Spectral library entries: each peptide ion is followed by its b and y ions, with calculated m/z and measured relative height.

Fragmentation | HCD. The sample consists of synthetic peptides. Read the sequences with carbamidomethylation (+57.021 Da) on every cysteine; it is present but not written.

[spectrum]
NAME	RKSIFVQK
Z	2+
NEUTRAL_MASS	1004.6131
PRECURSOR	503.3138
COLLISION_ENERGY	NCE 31
peak	m/z	Abund	annotation
1	147.113	68	y1+
2	275.171	21	y2+
3	366.232	6	b6++
4	374.240	12	y3+
5	430.261	7	b7++
6	632.388	41	b5+
7	731.456	100	b6+
8	859.515	69	b7+

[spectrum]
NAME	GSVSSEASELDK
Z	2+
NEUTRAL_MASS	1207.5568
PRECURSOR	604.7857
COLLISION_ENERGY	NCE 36
peak	m/z	Abund	annotation
1	145.061	12	b2+
2	147.113	15	y1+
3	244.129	12	b3+
4	262.140	37	y2+
5	331.161	9	b4+
6	375.224	41	y3+
7	483.225	1	y9++
8	504.266	18	y4+
9	591.298	36	y5+
10	662.336	52	y6+
11	705.305	1	b8+
12	791.378	27	y7+
13	878.410	53	y8+
14	947.432	13	b10+
15	965.442	100	y9+
16	1064.511	5	y10+

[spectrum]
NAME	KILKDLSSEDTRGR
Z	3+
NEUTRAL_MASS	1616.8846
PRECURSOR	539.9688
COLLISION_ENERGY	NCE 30
peak	m/z	Abund	annotation
1	175.119	2	y1+
2	194.624	1	y3++
3	232.140	1	y2+
4	242.186	9	b2+
5	245.148	45	y4++
6	302.662	4	y5++
7	355.270	4	b3+
8	410.699	1	y7++
9	454.215	3	y8++
10	483.365	2	b4+
11	489.289	4	y4+
12	510.757	23	y9++
13	568.271	31	y10++
14	598.392	1	b5+
15	604.316	1	y5+
16	632.318	37	y11++
17	688.860	100	y12++
18	745.402	40	y13++
19	1014.583	1	b9+
20	1129.610	5	b10+

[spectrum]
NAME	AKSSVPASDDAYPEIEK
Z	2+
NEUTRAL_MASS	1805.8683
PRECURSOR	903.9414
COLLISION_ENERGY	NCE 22
peak	m/z	Abund	annotation
1	200.139	6	b2+
2	276.155	3	y2+
3	287.171	3	b3+
4	473.272	54	b5+
5	615.335	16	y5+
6	641.362	3	b7+
7	667.809	3	y12++
8	830.889	3	b16++
9	849.435	6	y7+
10	868.423	3	y16++
11	964.462	4	y8+
12	1192.548	12	b12+
13	1334.611	100	y12+
14	1418.643	2	b14+
15	1433.679	3	y13+
16	1520.712	4	y14+
17	1607.744	7	y15+

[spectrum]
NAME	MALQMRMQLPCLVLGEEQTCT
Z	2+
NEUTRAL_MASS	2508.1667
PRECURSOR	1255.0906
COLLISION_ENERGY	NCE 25
peak	m/z	Abund	annotation
1	280.096	6	y2+
2	381.144	7	y3+
3	509.202	8	y4+
4	638.245	6	y5+
5	731.369	6	b6+
6	737.364	8	b12++
7	786.898	5	b13++
8	824.309	12	y7+
9	862.410	8	b7+
10	937.393	26	y8+
11	990.468	21	b8+
12	1036.462	8	y9+
13	1103.552	100	b9+
14	1115.546	8	b19++
15	1149.546	9	y10+
16	1406.629	46	y12+
17	1473.720	8	b12+
18	1572.788	40	b13+
19	1685.872	34	b14+
20	1742.894	6	b15+
21	1871.936	6	b16+

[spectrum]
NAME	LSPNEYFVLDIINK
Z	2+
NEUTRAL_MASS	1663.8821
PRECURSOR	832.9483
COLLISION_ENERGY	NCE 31
peak	m/z	Abund	annotation
1	147.113	24	y1+
2	201.123	22	b2+
3	261.156	100	y2+
4	374.240	54	y3+
5	412.219	4	b4+
6	487.324	46	y4+
7	541.262	11	b5+
8	602.351	50	y5+
9	704.325	8	b6+
10	715.435	66	y6+
11	732.890	55	y12++
12	776.406	3	y13++
13	814.503	58	y7+
14	851.393	5	b7+
15	950.462	8	b8+
16	961.572	83	y8+
17	1063.546	3	b9+
18	1124.635	68	y9+
19	1178.573	10	b10+
20	1253.678	36	y10+
21	1291.657	4	b11+
22	1367.721	22	y11+
23	1464.773	12	y12+

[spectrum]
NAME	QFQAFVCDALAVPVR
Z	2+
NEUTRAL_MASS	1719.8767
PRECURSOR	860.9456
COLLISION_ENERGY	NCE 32
peak	m/z	Abund	annotation
1	175.119	18	y1+
2	274.187	1	y2+
3	276.134	27	b2+
4	371.240	100	y3+
5	404.193	26	b3+
6	470.309	22	y4+
7	475.230	11	b4+
8	541.346	25	y5+
9	622.298	5	b5+
10	654.430	11	y6+
11	721.367	2	b6+
12	725.467	35	y7+
13	840.494	19	y8+
14	1000.524	77	y9+
15	1067.462	1	b9+
16	1099.593	59	y10+
17	1246.661	49	y11+
18	1317.698	39	y12+
19	1445.757	19	y13+
20	1592.825	1	y14+